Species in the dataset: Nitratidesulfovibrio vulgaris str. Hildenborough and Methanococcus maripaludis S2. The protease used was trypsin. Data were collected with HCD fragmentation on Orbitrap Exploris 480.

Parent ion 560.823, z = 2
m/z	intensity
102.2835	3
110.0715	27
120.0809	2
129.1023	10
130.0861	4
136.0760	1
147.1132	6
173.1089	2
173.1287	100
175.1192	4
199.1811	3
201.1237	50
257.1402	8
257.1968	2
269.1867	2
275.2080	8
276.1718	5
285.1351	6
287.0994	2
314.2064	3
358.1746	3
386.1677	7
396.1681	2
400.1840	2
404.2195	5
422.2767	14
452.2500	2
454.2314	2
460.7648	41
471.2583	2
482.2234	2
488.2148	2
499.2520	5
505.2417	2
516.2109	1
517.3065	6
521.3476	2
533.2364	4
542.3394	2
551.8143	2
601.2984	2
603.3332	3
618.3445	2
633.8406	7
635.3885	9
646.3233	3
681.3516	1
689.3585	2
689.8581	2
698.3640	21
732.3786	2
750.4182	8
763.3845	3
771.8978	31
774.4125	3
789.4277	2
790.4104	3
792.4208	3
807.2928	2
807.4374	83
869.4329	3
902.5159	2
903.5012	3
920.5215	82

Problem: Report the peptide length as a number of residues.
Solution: A total of 10 residues.

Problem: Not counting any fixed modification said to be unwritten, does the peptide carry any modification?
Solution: None.

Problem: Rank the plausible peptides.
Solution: SLLGDNVFKK (prob. 99%)

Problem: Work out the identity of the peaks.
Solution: imm(F) 120.0809 | y1-H2O 129.1023 | y1-NH3 130.0861 | y1 147.1132 | a2 173.1287 | b2 201.1237 | y2-H2O 257.1968 | y2 275.2080 | internal-FK 276.1718 | internal-GDN 287.0994 | b3 314.2064 | internal-GDNV 386.1677 | internal-LGDN 400.1840 | y7^2 404.2195 | y3 422.2767 | y8-NH3^2 452.2500 | y8^2 460.7648 | y9^2 517.3065 | y4 521.3476 | p-H2O^2 551.8143 | y5 635.3885 | b7-H2O 681.3516 | y6 750.4182 | y7-H2O 789.4277 | y7-NH3 790.4104 | y7 807.4374 | y8-H2O 902.5159 | y8-NH3 903.5012 | y8 920.5215

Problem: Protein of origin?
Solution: Elongation factor 1-alpha (tuf, Q6LXI1, Methanococcus maripaludis), residues 190 to 199.

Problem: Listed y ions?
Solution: y1, y2, y3, y4, y5, y6, y7, y8 and y9.

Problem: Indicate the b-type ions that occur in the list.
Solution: b2 and b3.